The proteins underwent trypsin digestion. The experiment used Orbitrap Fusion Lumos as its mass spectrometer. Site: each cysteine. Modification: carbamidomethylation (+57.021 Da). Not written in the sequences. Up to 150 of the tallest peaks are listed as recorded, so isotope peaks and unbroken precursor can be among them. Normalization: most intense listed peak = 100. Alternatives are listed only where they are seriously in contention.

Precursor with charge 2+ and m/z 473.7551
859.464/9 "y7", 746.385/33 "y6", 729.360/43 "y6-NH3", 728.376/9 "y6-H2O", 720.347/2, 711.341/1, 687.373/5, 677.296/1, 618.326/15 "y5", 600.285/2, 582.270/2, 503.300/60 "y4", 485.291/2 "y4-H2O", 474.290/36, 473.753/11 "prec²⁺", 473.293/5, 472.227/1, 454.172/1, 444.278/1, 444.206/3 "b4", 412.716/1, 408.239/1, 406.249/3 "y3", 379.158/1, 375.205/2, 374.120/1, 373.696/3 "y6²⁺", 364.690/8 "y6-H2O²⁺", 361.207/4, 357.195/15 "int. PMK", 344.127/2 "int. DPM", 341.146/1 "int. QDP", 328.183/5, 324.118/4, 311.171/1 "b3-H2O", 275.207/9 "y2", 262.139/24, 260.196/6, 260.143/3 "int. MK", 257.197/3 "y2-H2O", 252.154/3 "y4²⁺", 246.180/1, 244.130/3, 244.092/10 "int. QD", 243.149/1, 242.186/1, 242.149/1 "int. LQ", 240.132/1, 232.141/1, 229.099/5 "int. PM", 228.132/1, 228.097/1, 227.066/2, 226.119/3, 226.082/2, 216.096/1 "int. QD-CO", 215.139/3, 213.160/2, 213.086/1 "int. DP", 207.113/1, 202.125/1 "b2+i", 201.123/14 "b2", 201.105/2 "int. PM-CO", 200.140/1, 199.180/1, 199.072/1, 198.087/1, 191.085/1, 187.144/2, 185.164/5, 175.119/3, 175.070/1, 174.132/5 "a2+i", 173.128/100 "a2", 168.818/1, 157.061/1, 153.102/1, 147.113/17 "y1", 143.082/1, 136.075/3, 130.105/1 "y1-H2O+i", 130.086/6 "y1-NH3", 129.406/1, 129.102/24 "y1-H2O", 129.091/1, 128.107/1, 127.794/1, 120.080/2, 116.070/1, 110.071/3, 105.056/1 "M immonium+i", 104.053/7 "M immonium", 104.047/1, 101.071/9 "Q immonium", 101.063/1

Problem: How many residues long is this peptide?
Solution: Its length is 8 residues.

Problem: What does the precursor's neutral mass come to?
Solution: (m/z − 1.00728) × 2 = 945.496 Da.

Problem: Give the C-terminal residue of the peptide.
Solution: Residue: lysine (K).

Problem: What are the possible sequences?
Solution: SLQDPMKK (99%)

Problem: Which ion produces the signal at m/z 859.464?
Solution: That peak, m/z 859.464, is y7: the last 7 residues (LQDPMKK), charge 1+.